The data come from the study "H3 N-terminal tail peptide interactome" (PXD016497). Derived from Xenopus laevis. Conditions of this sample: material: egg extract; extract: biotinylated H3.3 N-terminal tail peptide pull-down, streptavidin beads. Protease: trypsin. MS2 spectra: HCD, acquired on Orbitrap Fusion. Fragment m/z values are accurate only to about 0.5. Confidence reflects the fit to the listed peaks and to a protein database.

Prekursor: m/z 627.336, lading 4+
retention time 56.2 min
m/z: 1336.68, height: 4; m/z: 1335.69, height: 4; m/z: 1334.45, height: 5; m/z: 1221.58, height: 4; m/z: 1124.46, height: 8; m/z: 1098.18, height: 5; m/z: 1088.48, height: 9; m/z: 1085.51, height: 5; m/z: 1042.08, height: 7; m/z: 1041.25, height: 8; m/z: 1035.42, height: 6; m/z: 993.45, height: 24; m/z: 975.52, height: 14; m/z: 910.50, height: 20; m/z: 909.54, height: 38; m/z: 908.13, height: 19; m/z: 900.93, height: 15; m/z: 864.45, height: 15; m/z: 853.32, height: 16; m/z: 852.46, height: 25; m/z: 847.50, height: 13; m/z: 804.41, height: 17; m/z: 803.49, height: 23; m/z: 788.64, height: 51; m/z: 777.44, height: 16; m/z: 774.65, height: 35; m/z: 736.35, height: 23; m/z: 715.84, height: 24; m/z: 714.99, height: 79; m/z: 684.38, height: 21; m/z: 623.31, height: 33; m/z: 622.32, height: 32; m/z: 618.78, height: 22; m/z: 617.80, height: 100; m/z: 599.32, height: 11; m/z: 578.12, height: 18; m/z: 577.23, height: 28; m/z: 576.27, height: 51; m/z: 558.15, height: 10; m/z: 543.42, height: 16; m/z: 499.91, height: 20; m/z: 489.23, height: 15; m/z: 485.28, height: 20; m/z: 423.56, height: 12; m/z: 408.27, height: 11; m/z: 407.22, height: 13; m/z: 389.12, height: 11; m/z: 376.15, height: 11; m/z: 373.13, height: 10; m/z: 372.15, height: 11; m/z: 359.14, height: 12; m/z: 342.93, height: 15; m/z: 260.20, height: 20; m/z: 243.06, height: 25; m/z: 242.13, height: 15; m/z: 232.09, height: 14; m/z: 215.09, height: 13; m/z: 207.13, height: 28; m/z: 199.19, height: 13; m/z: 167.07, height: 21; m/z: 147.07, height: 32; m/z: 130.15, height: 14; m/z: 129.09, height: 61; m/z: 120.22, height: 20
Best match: KLLEGEESRLESGFQNLSIQTK
Estimated confidence: very strong, 99%
Modified residues: none
Chemical formula: C108H180N30O38
Theoretical neutral mass: 2505.3075 Da
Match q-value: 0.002
Matched peaks:
m/z 120.22: imm F
m/z 129.09: y(1)-18
m/z 147.07: y(1)
m/z 242.13: b(2)
m/z 359.14: y(3)-17
m/z 376.15: y(3)
m/z 489.23: y(4)
m/z 576.27: y(5)
m/z 714.99: b(13)(2+)
m/z 788.64: b(14)(2+)
m/z 803.49: y(7)
m/z 852.46: b(15)(2+)
m/z 909.54: b(16)(2+)